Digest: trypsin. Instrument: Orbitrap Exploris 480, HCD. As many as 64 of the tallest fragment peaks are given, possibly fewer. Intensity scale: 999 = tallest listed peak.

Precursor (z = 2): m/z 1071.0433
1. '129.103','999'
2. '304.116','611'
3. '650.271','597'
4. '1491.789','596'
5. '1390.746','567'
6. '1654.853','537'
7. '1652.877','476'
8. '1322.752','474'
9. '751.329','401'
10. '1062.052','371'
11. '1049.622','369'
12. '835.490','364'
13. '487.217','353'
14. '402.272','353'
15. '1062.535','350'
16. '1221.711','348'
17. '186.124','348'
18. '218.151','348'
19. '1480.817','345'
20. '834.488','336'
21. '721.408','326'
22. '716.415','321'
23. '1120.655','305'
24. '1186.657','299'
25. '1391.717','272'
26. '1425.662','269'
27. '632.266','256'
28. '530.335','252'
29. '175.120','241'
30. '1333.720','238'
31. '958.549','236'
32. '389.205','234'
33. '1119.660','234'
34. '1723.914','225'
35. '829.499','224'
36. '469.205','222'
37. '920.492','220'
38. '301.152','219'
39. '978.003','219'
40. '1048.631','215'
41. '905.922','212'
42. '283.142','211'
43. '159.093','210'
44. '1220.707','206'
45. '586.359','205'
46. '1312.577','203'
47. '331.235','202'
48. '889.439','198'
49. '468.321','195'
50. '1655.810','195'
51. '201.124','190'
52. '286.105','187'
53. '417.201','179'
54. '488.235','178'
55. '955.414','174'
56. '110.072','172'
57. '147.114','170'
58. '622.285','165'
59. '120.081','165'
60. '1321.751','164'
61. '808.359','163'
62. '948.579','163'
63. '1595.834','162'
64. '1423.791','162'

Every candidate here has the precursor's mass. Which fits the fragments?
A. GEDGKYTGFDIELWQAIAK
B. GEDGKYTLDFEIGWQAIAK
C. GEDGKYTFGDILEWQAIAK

Selected: A, GEDGKYTGFDIELWQAIAK.

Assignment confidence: very strong, 99%
Fragment annotation: 147.114 y1, 218.151 y2, 331.235 y3, 402.272 y4, 530.335 y5, 716.415 y6, 829.499 y7, 958.549 y8, 1186.657 y10, 1333.720 y11, 1390.746 y12, 1491.789 y13, 1654.853 y14, 920.492 y16²⁺, 978.003 y17²⁺, 487.217 b5, 751.329 b7, 808.359 b8, 955.414 b9, 1312.577 b12, 1425.662 b13, 905.922 b16²⁺, 129.103 y1-H2O, 201.124 y2-NH3, 469.205 b5-H2O, 632.266 b6-H2O, 1062.535 parent-NH3²⁺, 186.124 int. GK, 301.152 int. DGK, 120.081 immonium F, 159.093 immonium W
Probably co-isolated: TSDIAGDGTTTATILAQAIYR [z=2] - 175.120 y1, 304.116 b3, 417.201 b4, 488.235 b5, 721.408 y6, 834.488 y7, 1119.660 y10, 1220.707 y11, 1321.751 y12